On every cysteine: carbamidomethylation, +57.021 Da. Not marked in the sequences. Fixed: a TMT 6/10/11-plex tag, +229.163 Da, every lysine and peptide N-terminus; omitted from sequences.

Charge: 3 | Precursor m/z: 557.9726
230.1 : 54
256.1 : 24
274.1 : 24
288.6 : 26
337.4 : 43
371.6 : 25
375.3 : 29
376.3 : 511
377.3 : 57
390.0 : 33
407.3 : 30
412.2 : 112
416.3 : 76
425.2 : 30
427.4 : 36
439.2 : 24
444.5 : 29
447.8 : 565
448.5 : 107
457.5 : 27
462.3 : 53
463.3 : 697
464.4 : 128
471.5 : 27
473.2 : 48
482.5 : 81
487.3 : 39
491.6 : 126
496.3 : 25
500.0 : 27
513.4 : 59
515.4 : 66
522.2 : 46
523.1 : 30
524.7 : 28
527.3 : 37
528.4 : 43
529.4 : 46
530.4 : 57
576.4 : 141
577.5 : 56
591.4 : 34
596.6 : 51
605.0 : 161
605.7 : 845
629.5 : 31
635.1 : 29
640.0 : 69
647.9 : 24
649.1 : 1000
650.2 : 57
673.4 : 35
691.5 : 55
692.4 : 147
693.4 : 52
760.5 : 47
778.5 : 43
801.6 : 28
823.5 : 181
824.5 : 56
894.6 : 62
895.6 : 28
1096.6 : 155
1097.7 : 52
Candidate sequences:
* FSDLMASDLSK - firm, 99%
Mods: only the fixed ones | Precursor mass error: +0.3 ppm | Explained intensity: 75% | Precursor neutral mass: 1670.896 Da | Order not fixed by the main ion series: F1-S2, D3-L4
Assigned peaks: b10++ (649.1), b9++ (605.7), y2+ (463.3), b6++ (447.8), y1+ (376.3), b5+ (823.5), y9++ (605.0), b8+ (1096.6), b4+ (692.4), y3+ (576.4), b7++ (491.6), b5++ (412.2), b7-H2O++ or y7-NH3++ (482.5), b6+ (894.6), y3+ iso1 (577.5), b5+ iso1 (824.5), y4+ (691.5), b4+ iso1 (693.4), b8+ iso1 (1097.7), y5-H2O+ (760.5), y5+ (778.5), y4-H2O+ (673.4), b6+ iso1 (895.6)

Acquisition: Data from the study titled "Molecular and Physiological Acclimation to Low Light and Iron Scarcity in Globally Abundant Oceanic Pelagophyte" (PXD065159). The analysed material came from Pelagomonas calceolata. Recorded for this sample: strain: CCMP1756; material: cells; medium: Aquil synthetic seawater; mixed conditions: iron replete, deplete and resupply at high and low light, day and night, plus pooled reference; fraction: 4. Digestion protease: trypsin. Mass spectrometer LTQ Orbitrap Velos, fragmentation CID. MS2 resolution: low (0.5 m/z tolerance).